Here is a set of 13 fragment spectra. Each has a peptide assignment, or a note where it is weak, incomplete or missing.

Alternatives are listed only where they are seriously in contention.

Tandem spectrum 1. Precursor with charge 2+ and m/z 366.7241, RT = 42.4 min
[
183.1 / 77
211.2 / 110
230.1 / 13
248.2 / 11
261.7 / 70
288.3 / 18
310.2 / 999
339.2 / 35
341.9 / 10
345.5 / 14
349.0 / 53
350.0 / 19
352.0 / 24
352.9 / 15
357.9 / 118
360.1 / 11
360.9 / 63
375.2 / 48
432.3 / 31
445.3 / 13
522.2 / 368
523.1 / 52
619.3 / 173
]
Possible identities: not identified
Precursor neutral mass: 731.434 Da

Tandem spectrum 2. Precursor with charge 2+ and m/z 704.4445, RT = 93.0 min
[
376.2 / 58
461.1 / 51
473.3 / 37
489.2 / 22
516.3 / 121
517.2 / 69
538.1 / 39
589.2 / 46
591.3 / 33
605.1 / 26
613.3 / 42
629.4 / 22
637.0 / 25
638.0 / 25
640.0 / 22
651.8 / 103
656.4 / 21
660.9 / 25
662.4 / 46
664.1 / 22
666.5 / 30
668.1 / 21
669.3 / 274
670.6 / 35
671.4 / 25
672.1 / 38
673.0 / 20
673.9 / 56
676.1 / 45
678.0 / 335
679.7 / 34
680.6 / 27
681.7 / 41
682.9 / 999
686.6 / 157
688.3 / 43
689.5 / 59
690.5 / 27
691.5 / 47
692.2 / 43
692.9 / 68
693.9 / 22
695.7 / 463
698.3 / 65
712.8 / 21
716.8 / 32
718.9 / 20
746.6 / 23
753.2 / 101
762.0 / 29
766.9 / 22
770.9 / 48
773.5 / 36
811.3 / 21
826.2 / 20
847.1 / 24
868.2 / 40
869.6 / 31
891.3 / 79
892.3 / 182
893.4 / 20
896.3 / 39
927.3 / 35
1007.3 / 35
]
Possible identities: unassigned
Precursor neutral mass: 1406.874 Da

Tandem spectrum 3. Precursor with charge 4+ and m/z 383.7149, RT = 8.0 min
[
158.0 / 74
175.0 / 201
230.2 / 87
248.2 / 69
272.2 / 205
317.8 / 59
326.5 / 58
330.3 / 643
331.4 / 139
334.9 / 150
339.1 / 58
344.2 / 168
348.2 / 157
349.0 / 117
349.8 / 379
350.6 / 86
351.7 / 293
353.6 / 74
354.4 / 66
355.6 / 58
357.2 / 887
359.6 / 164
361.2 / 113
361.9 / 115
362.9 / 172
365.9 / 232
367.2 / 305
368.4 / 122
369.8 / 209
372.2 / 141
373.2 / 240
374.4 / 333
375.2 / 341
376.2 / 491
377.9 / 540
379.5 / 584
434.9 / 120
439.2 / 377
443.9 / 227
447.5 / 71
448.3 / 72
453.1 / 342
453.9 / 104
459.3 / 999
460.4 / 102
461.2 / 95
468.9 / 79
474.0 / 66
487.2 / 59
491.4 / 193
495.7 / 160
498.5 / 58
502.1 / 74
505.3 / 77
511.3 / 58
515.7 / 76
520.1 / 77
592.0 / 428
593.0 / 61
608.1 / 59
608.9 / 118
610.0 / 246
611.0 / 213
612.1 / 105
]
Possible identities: not identified
Precursor neutral mass: 1530.830 Da

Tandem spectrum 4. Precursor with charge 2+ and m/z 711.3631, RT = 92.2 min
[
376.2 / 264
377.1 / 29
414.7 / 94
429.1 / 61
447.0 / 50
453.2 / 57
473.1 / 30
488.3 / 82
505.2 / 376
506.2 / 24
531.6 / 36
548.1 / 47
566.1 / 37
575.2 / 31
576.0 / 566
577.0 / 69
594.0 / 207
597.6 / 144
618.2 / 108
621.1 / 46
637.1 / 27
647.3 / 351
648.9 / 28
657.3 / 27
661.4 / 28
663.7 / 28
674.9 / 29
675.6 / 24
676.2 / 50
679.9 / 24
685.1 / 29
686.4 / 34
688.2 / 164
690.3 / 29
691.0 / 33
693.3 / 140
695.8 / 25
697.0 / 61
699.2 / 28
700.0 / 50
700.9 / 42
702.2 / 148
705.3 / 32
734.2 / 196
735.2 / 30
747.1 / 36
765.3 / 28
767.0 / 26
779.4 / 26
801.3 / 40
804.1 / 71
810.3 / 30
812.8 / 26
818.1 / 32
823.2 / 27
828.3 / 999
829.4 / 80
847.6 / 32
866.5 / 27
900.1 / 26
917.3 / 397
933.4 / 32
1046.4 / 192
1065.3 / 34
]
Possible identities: unidentified
Precursor neutral mass: 1420.712 Da

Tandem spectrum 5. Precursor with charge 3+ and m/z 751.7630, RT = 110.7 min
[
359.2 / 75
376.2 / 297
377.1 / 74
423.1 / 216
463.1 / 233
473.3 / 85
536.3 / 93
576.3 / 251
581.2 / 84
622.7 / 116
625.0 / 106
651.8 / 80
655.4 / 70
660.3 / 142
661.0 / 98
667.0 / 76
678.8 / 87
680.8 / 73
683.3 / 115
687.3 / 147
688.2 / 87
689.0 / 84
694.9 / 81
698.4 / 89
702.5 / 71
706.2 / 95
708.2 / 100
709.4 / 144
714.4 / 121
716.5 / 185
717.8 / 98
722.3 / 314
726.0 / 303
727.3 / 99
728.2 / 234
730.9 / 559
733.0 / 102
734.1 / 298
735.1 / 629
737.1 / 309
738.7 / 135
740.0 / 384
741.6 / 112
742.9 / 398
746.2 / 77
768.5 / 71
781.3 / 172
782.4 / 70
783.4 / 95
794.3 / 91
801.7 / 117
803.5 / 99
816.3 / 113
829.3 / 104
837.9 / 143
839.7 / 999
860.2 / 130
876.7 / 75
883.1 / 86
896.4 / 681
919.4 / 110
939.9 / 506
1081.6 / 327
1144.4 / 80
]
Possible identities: {"(tmt)-VYDALNVLMAMNIISK(tmt)": "fairly high, 85%"}
Precursor neutral mass: 2252.267 Da
Residues the ladder does not order: V1-M9, A10-M11, N12-I13
What each peak is: 376.2 y1+ | 463.1 y2+ | 576.3 y3+ | 803.5 y5+ | 625.0 b9++ | 726.0 b11++ | 839.7 b13++ | 896.4 b14++ | 939.9 b15++ | 359.2 y1-NH3+ | 660.3 b10++ or b4-H2O+ | 377.1 y1+ M+1

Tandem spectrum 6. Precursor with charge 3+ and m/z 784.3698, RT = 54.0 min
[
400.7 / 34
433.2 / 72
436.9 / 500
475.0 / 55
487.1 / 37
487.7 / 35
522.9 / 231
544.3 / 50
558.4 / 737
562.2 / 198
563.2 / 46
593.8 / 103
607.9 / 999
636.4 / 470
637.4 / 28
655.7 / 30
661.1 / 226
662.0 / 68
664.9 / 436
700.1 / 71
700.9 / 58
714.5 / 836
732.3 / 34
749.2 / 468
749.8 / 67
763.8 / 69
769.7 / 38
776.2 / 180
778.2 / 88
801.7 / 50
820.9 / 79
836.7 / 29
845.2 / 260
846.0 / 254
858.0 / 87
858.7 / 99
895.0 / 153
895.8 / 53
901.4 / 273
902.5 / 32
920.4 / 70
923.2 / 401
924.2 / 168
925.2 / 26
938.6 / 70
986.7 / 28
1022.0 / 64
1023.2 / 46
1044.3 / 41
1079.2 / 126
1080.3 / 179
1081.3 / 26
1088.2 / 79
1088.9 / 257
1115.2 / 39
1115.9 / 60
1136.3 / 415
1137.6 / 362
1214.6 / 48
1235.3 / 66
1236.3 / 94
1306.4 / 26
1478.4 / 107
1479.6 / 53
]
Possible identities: unknown
Precursor neutral mass: 2350.088 Da

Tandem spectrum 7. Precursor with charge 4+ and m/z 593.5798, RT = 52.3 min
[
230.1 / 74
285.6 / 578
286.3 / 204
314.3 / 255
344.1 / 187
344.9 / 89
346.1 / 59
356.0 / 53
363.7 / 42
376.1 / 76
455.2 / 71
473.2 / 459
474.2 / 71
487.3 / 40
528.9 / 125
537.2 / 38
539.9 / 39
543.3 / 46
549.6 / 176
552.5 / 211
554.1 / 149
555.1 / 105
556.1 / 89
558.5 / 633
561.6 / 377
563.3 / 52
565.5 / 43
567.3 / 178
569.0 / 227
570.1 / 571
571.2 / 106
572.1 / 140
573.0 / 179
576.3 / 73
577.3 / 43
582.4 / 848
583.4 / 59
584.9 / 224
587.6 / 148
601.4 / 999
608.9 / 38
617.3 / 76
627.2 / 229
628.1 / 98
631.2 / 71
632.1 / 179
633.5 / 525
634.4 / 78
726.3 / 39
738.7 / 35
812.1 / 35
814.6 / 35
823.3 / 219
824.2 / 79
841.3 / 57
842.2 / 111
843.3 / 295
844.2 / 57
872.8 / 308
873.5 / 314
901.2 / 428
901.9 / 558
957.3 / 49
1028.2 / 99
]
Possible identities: {"(tmt)-RK(tmt)PS(ph)PEPEGEVGPPK(tmt)": "fairly high, 90%"}
Precursor neutral mass: 2370.290 Da
Residues the ladder does not order: R1-V11
What each peak is: 376.1 y1+ | 473.2 y2+ | 570.1 y3+ | 285.6 y3++ | 627.2 y4+ | 314.3 y4++ | 872.8 b11++ | 582.4 b11+++ | 901.9 b12++ | 601.4 b12+++ | 823.3 b10++ or b3-NH3+ | 474.2 y2+ M+1 | 571.2 y3+ M+1 | 628.1 y4+ M+1

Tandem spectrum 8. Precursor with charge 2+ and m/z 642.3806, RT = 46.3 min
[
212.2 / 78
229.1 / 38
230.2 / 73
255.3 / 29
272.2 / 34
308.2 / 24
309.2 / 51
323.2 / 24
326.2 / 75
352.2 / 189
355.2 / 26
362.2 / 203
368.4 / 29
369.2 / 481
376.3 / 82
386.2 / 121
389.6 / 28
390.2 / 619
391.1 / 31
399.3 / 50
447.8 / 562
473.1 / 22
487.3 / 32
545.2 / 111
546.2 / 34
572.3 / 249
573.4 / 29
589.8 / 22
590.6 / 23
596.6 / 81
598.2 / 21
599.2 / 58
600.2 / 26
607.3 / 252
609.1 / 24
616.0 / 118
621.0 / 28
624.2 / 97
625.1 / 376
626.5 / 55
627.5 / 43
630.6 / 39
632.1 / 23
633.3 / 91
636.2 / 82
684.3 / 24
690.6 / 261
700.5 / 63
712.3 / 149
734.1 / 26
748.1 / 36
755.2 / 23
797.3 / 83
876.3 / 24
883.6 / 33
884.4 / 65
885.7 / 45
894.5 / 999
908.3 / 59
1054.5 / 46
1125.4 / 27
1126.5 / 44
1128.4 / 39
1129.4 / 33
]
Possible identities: {"(tmt)-C(cam)PPGAPVK(tmt)": "low, 60%"}
Precursor neutral mass: 1282.747 Da
What each peak is: 376.3 y1+ | 572.3 y3+ | 700.5 y5+ | 797.3 y6+ | 399.3 y6++ | 894.5 y7+ | 447.8 y7++ | 390.2 b1+ | 487.3 b2+ | 712.3 b5+ | 908.3 b7+ | 362.2 a1+ | 633.3 parent-H2O++ | 391.1 b1+ M+1 | 573.4 y3+ M+1

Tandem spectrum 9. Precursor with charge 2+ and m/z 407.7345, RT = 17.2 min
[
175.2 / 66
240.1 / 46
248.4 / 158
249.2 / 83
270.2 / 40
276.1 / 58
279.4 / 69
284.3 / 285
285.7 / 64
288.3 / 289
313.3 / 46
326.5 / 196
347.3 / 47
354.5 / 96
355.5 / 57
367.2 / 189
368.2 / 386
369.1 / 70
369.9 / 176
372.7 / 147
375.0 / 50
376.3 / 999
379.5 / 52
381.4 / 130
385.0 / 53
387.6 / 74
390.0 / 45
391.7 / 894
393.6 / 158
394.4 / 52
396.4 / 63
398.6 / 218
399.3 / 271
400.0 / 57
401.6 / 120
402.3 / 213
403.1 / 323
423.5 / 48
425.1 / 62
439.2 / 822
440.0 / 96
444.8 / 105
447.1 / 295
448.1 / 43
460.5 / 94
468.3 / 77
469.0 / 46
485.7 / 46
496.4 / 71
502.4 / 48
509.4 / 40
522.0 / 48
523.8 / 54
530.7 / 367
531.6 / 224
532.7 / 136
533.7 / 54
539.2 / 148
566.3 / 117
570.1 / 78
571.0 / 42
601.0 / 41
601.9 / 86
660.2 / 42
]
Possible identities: unknown
Precursor neutral mass: 813.454 Da

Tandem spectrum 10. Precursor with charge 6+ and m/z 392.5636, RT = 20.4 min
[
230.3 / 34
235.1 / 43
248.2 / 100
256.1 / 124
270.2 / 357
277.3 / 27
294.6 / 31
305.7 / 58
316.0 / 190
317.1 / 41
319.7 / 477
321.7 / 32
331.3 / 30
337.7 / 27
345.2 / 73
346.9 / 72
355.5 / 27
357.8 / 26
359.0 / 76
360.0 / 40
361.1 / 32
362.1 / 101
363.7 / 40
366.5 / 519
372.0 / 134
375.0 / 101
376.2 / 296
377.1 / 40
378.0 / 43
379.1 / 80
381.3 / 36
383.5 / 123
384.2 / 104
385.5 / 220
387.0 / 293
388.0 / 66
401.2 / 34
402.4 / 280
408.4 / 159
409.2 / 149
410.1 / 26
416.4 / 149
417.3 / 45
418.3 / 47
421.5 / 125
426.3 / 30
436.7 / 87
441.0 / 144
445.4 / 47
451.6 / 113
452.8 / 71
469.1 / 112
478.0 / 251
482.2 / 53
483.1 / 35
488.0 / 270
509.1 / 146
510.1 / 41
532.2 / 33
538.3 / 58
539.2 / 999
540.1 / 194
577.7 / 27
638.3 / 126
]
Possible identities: not identified
Precursor neutral mass: 2349.338 Da

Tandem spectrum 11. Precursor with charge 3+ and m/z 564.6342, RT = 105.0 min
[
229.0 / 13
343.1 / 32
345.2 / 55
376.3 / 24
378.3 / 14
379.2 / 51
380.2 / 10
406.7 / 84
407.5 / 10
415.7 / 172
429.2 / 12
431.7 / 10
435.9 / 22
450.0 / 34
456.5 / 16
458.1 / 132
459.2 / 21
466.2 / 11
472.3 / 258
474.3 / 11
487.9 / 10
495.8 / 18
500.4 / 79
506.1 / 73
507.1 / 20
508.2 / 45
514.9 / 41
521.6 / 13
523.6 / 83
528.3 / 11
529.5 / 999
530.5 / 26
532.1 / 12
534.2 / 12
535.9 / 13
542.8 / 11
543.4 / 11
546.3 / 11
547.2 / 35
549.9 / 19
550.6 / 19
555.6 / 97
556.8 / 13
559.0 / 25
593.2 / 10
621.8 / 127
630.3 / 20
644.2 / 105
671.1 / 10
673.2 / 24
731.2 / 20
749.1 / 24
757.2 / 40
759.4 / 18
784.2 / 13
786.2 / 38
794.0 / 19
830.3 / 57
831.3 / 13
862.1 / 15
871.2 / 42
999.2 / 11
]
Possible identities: no reliable match
Precursor neutral mass: 1690.881 Da

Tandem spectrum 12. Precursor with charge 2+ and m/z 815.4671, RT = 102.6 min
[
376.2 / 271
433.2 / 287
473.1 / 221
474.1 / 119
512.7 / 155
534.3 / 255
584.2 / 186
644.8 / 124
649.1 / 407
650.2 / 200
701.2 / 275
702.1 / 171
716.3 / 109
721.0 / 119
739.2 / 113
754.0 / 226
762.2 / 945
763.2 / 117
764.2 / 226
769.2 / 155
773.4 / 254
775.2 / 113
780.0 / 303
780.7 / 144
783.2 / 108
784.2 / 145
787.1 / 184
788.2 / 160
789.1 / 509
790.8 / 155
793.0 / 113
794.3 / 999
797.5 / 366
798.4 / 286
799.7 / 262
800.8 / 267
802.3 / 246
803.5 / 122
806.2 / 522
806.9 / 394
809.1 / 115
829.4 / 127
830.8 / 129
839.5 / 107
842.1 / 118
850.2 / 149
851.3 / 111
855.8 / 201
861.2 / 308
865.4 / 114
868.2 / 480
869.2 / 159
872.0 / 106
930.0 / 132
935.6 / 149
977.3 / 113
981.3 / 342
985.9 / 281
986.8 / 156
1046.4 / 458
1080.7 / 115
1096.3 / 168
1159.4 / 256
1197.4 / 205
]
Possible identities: no peptide assigned
Precursor neutral mass: 1628.920 Da

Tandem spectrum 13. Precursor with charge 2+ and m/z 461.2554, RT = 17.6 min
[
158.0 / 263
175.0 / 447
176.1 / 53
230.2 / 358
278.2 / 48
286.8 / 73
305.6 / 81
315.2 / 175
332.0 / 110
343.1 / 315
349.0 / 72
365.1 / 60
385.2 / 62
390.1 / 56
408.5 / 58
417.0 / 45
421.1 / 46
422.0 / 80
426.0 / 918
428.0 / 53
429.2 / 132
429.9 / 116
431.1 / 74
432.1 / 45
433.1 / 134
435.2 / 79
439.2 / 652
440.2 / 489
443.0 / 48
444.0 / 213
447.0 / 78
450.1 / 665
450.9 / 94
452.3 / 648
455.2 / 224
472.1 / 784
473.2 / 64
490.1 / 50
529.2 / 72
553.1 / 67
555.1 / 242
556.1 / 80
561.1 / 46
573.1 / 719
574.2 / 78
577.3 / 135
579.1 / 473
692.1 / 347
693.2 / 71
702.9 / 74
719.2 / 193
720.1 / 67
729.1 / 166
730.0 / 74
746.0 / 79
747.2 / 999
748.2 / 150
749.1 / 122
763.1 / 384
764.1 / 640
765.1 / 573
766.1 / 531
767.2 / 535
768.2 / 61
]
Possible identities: unidentified
Precursor neutral mass: 920.496 Da

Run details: Sample source (organism): Mus musculus. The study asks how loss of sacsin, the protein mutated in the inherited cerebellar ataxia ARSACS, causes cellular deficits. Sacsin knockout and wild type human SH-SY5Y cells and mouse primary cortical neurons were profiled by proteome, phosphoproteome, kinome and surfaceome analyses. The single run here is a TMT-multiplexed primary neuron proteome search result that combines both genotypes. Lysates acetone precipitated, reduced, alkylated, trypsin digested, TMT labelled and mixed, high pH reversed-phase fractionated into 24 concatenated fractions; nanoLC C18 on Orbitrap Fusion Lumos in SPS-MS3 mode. Enzymatic digestion was performed using trypsin. How were the ions fragmented? By CID. Fragment m/z values are accurate only to about 0.5.